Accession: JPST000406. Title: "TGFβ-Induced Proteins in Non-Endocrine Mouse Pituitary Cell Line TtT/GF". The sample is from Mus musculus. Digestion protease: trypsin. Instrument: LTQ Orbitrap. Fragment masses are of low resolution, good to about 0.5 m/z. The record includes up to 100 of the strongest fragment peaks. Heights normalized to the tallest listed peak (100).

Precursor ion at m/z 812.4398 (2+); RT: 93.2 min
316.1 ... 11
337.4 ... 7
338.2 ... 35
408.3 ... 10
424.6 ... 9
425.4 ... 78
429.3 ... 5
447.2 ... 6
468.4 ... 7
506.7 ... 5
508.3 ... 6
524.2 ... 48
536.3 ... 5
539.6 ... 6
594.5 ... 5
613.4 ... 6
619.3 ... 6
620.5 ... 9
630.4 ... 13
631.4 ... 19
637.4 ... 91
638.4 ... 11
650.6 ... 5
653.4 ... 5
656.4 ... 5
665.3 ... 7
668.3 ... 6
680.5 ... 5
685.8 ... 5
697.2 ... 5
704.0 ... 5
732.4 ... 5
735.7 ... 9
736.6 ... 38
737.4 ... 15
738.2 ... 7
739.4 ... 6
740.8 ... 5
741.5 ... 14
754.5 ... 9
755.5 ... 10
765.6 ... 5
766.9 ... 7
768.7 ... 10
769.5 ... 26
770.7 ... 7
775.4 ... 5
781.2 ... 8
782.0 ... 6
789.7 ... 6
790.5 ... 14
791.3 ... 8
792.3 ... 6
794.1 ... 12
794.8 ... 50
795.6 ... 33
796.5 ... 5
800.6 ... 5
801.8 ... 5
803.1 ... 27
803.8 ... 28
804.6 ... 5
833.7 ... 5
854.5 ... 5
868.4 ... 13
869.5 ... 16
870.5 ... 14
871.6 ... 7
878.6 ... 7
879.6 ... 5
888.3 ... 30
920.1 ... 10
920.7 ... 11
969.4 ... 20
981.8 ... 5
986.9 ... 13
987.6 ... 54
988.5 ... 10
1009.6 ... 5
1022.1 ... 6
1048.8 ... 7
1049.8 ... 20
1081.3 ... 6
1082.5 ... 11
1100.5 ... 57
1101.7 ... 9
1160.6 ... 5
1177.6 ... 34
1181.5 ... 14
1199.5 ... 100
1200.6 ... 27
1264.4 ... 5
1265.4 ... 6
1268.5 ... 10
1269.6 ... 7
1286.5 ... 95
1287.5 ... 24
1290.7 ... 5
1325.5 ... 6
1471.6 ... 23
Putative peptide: DMSIQELAVLVSGQK(+6.02), probability 99%
PTMs: a heavy SILAC label on K15; Molecular formula: C63[13C]6H120N18O24S; Share of listed intensity explained: 60%; Backbone bonds with an ion: 10 of 14; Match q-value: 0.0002; Protein match: Periplakin (Ppl, Q9R269); Protein positions: 1741-1755; Organism: Mus musculus; Order taken from the database: D1-S3, L7-A8, G13-Q14
Explained peaks:
b11+ 1199.5
b12+ 1286.5
y6+ 637.4
y4+ 425.4
b10+ 1100.5
b9+ 987.6
y5+ 524.2
y7+ 736.6
y3+ 338.2
y11+ 1177.6
b8+ 888.3
b11+ isotope 1200.6
b12+ isotope 1287.5
b14+ 1471.6
y10+ 1049.8
b9-H2O+ 969.4
y7+ isotope 737.4
y8-NH3+ 790.5
b11-H2O+ 1181.5
y9+ 920.7
b10-H2O+ 1082.5
b3-H2O+ 316.1
y6+ isotope 638.4
b12-H2O+ 1268.5
b9+ isotope 988.5
b10+ isotope 1101.7
y6-NH3+ 620.5
y8-NH3+ isotope 791.3
b13-H2O+ 1325.5
b4+ 447.2
y6-H2O+ 619.3
y12+ 1290.7
y11-NH3+ 1160.6